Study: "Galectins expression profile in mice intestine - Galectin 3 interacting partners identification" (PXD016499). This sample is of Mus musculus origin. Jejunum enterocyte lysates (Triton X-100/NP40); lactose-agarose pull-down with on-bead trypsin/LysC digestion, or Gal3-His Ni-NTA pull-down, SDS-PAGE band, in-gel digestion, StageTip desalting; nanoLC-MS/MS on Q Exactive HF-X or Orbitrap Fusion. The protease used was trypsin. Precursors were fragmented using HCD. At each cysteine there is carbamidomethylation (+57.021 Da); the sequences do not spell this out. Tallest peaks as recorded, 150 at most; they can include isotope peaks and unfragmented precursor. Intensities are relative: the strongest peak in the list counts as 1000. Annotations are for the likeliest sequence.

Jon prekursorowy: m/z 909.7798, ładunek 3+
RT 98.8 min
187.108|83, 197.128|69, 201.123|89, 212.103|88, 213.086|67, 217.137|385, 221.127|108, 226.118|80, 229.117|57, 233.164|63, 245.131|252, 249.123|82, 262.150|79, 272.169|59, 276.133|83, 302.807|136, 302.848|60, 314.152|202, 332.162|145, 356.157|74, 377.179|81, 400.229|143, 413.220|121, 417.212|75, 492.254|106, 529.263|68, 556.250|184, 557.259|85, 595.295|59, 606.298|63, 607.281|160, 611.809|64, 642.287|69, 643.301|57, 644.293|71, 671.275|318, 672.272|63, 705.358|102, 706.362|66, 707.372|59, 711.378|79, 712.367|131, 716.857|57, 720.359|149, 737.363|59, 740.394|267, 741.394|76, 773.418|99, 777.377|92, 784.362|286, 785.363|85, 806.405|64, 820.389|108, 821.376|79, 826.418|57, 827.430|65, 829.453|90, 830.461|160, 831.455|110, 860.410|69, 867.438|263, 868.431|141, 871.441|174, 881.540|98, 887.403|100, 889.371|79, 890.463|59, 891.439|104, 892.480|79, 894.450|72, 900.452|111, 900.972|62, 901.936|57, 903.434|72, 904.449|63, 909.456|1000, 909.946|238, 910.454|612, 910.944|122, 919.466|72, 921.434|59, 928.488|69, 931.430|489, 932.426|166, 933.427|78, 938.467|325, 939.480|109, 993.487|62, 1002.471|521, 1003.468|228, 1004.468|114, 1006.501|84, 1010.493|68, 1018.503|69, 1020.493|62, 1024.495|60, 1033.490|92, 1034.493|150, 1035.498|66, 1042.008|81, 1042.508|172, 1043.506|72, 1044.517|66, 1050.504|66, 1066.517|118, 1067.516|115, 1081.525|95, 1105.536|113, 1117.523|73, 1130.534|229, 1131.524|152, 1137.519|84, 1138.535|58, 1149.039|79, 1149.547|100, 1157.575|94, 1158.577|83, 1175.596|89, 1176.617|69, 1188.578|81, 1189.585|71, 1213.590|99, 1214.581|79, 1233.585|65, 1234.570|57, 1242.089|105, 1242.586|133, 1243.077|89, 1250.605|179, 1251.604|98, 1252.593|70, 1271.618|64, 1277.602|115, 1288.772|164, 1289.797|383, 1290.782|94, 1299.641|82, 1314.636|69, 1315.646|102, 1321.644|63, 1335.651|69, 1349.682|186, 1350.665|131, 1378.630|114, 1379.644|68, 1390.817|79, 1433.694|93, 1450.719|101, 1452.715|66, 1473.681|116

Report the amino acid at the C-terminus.
Residue: arginine (R).

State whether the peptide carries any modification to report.
Yes. On the peptide: oxidation on M22.

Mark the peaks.
a_2 217.137 | b_2 245.131 | y_2 262.150 | b_3-H2O 314.152 | b_3 332.162 | int TFQ 377.179 | b_4-H2O 413.220 | int MSVV 417.212 | y_4-CH4SO 492.254 | y_4 556.250 | y_4 M+1 557.259 | int PNHSGL 606.298 | y_5-CH4SO 607.281 | y_5 671.275 | y_5 M+1 672.272 | b_14-H2O++ 716.857 | y_6-CH4SO 720.359 | y_6 784.362 | y_6 M+1 785.363 | y_7 931.430 | y_7 M+1 932.426 | y_7 M+2 933.427 | y_8-CH4SO 938.467 | b_9 993.487 | y_8 1002.471 | y_8 M+1 1003.468 | y_8 M+2 1004.468 | b_19-NH3++ 1020.493 | y_18-NH3++ 1033.490 | y_18++ 1042.008 | y_18++ M+1 1042.508 | y_9 1130.534 | b_11 1137.519 | y_20++ 1149.039 | y_20++ M+1 1149.547 | y_10-CH4SO 1213.590 | b_22++ 1233.585 | y_22++ 1242.089 | y_22++ M+1 1242.586 | y_22++ M+2 1243.077 | b_12 1250.605 | b_12 M+1 1251.604 | y_10 1277.602 | y_11-CH4SO 1314.636 | y_11-CH4SO M+1 1315.646 | b_13 1349.682 | y_11 1378.630 | y_11 M+1 1379.644 | b_14-NH3 1433.694 | b_14 1450.719

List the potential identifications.
IMSVVDPNHSGLVTFQAFIDFM[Oxidation]SR
Est. probability: 0.99

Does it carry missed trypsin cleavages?
None were missed.